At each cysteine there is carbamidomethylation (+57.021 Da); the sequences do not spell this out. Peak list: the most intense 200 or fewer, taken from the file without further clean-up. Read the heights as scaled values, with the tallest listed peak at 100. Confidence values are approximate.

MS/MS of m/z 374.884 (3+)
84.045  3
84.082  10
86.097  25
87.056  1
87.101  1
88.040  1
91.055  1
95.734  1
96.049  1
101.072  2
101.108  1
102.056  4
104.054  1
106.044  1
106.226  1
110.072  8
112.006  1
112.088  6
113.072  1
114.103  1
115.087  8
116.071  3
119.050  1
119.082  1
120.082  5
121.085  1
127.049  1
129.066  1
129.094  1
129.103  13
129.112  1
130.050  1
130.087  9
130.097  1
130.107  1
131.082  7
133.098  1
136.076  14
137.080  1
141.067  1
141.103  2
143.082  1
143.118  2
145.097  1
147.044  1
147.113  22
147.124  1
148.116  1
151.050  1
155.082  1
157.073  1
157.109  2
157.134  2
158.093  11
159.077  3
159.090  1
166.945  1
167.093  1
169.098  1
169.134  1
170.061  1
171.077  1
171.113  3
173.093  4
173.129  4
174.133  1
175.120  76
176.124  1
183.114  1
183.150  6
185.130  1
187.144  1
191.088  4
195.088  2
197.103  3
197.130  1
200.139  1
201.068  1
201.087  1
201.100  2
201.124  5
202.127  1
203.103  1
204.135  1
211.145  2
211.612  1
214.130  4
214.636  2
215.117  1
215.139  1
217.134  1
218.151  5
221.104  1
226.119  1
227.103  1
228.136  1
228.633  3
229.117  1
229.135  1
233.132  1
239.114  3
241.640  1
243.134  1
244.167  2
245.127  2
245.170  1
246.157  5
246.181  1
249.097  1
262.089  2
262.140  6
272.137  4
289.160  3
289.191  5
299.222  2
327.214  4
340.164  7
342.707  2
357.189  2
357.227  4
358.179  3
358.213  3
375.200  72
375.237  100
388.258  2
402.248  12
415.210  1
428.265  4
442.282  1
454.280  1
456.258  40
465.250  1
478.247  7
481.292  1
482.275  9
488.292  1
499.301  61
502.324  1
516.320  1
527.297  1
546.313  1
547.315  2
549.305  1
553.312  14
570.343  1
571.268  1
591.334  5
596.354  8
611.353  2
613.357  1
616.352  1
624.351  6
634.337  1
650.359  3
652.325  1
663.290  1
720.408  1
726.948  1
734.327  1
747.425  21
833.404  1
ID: GRIEPAPLNR
How sure: near certain, 99%
Other contenders: none in contention
Monoisotopic mass: 1121.6305 Da
Cleavages seen: 8 of 9
Order taken from the database: G1-R2
Assigned peaks: 175.12 y1, 289.16 y2, 402.25 y3, 499.30 y4, 570.34 y5, 214.13 b2, 327.21 b3, 456.26 b4, 228.63 b4++, 553.31 b5, 624.35 b6, 157.11 y1-H2O, 158.09 y1-NH3, 272.14 y2-NH3, 481.29 y4-H2O, 482.28 y4-NH3, 241.64 y4-NH3++, 650.36 y6-NH3, 197.10 b2-NH3, 299.22 a3, 428.27 a4, 596.35 a6, 141.10 int(PA-CO), 169.10 int(PA), 183.15 int(PL-CO), 200.14 int(LN-CO), 211.15 int(PL), 215.14 int(IE-CO), 227.10 int(EP), 228.14 int(LN), 243.13 int(IE), 84.05 imm E-H2O, 86.10 imm L/I, 87.06 imm N, 102.06 imm E, 112.09 imm R-NH3, 129.11 imm R, 87.10 imm L/I M+1, 176.12 y1 M+1, 229.14 b4++ M+1

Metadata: organism=Streptomyces rimosus subsp. rimosus. Sample details: material: cells. Digestion was done with trypsin. Mass spectrometer used: Q Exactive HF. The peak lists were processed by MaxQuant, which moves fragments of known charge to their 1+ m/z.